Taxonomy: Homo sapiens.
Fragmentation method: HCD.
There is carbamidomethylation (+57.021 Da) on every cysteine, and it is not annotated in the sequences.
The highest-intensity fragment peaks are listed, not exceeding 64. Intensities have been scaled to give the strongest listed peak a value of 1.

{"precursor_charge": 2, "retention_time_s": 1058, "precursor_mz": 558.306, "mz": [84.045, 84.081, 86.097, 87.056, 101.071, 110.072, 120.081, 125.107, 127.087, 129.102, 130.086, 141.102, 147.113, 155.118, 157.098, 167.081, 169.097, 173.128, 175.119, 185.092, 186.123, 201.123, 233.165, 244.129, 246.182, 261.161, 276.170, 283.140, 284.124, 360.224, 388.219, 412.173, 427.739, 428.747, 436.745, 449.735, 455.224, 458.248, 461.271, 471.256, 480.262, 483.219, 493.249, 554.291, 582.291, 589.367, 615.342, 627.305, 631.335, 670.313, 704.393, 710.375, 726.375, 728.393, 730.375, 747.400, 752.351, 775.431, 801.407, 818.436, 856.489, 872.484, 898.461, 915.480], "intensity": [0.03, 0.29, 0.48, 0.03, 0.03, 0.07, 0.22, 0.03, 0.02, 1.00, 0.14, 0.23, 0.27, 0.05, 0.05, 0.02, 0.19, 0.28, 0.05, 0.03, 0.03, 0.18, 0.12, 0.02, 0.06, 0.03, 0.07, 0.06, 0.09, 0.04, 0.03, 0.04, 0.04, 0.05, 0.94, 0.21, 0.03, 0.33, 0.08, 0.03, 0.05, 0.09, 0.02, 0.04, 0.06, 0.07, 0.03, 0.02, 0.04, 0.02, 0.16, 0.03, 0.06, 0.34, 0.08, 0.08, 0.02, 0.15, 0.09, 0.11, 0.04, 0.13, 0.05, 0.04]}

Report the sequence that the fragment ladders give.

With m/z 558.306 and charge 2+, the precursor has a neutral mass of 1114.597 Da.

In the y series, reading runs from the C-terminus and begins at water plus a proton (19.018):
y1 147.113: +128.095 = K
y2 246.182: +99.069 = V
y3 360.224: +114.042 = N
y4 461.271: +101.047 = T
y5 589.367: +128.096 = K
y6 704.393: +115.026 = D
y7 775.431: +71.038 = A
y8 872.484: +97.053 = P
Last y ion to MH+: 243.12 = a gap (could be D + K, or G + W, or R + S, in either order)

The b ladder begins at 1.007 (a proton) and is read from the N-terminus:
b(n) 157.098: +156.091 = a gap (could be R, or G + V, in either order)
b(n) 244.129: +87.031 = S

Putting the steps together: <156.091>SPADKTNVK. This is not a full sequence.

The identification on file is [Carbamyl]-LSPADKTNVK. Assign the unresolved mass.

156.091 = [Carbamyl]-L (calculated 156.090)
The peptide's calculated mass is 1114.598 Da.

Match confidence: high
Peak annotations: imm K-NH3 = 84.081, imm L/I = 86.097, imm N = 87.056, a1+ = 129.102, y1-NH3+ = 130.086, internal PA-CO = 141.102, y1+ = 147.113, b1+ = 157.098, internal SP-H2O = 167.081, internal PA = 169.097, internal SP = 185.092, b2+ = 244.129, y2+ = 246.182, internal PAD = 284.124, y3+ = 360.224, y7++ = 388.219, y8-H2O++ = 427.739, y8++ = 436.745, y4+ = 461.271, y9-H2O++ = 471.256, y9++ = 480.262, y5+ = 589.367, internal PADKTN = 627.305, y6+ = 704.393, y7+ = 775.431, y8+ = 872.484